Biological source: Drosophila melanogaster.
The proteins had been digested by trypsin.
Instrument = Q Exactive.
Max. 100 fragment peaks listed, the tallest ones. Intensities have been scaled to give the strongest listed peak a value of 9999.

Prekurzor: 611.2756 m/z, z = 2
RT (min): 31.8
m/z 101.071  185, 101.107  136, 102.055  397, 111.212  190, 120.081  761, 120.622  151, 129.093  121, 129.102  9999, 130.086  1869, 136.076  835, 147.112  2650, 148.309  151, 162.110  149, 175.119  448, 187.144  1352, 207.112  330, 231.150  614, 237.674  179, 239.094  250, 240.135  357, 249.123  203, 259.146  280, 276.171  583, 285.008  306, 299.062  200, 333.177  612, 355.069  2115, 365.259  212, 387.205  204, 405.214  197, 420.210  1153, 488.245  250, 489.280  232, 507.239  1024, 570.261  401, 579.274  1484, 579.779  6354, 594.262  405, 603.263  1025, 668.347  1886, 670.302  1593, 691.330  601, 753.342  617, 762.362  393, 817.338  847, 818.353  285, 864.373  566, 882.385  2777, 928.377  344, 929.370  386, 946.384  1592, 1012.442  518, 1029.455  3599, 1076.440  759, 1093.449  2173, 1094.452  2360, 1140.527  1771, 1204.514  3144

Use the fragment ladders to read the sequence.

The precursor appears at m/z 611.2756 with charge 2+; its neutral mass is 1220.537 Da.

The y ions, taken from the C-terminus, build up from water plus a proton (19.018):
y1 147.112: +128.094 = K
y(n) 333.177: +186.065 = a gap (could be W, or A + D, or E + G, in either order)
y(n) 420.210: +87.033 = S
y(n) 507.239: +87.029 = S
y(n) 670.302: +163.063 = Y
y(n) 817.338: +147.036 = M(+15.99)
y(n) 1093.449: +276.111 = a gap (could be E + F, in either order)
Remainder from the last y ion to MH+: 128.09 = K

Start at 1.007 (a proton) and follow the b series from the N-terminus:
b2 276.171: +275.164 = a gap (could be F + K, in either order)
b3 405.214: +129.043 = E
b(n) 946.384: +541.170 = residues not identified by this step
Final b -> MH+ less water: 257.15 = a gap (could be E + K, or R + T, in either order)

Across the two ladders, b 276.171 to the complement of y 1093.449: 147.07 = F
Across the two ladders, b 946.384 to the complement of y 333.177: 57.01 = G
Across the two ladders, b 946.384 to the complement of y 147.112: 129.06 = E

Assigned peptide KFEM[Oxidation]YSSGEK, theoretical mass 1220.538 Da.

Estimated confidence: firm, 99%
Matched peaks: 101.107 a1+ | 102.055 imm E | 120.081 imm F | 129.102 y1-H2O+ | 130.086 y1-NH3+ | 136.076 imm Y | 147.112 y1+ | 259.146 b2-NH3+ | 276.171 b2+ | 333.177 y3+ | 387.205 b3-H2O+ | 405.214 b3+ | 420.210 y4+ | 507.239 y5+ | 579.274 precursor-CH4SO++ | 670.302 y6+ | 753.342 y7-CH4SO+ | 817.338 y7+ | 882.385 y8-CH4SO+ | 928.377 b8-H2O+ | 929.370 b8-NH3+ | 946.384 b8+ | 1029.455 y9-CH4SO+ | 1076.440 y9-NH3+ | 1093.449 y9+ | 1094.452 y9+ isotope